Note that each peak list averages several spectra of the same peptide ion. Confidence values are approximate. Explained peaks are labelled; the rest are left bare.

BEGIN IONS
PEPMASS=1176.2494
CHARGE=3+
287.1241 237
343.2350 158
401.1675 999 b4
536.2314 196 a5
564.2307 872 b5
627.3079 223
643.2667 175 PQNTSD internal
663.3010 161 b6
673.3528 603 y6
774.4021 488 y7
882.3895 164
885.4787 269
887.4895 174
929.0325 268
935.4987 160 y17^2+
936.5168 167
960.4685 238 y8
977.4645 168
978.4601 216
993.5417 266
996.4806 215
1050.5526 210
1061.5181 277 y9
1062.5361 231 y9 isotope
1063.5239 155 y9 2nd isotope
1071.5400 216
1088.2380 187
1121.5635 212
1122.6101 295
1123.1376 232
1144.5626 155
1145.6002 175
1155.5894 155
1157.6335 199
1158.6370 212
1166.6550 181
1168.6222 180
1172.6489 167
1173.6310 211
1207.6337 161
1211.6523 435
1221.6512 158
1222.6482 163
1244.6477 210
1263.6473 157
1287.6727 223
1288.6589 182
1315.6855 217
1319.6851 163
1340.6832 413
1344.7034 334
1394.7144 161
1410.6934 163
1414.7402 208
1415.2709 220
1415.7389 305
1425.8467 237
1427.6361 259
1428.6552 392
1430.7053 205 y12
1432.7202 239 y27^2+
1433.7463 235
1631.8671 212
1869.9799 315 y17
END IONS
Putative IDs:
1. ADVN[Deamidated]YVPQNTSDAPAIPSAALQQLTWTPVDQSK 90%
Chemical formula: C155H240N40O54
Cleavages seen: 9 of 32
Protein match: Maltose operon periplasmic protein (malM, P03841)
Residues whose order the peaks leave open: A1-N4, P7-I16, P17-L21, Q22-L24, P28-K33

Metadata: Derived from Escherichia coli. Precursors were fragmented using HCD.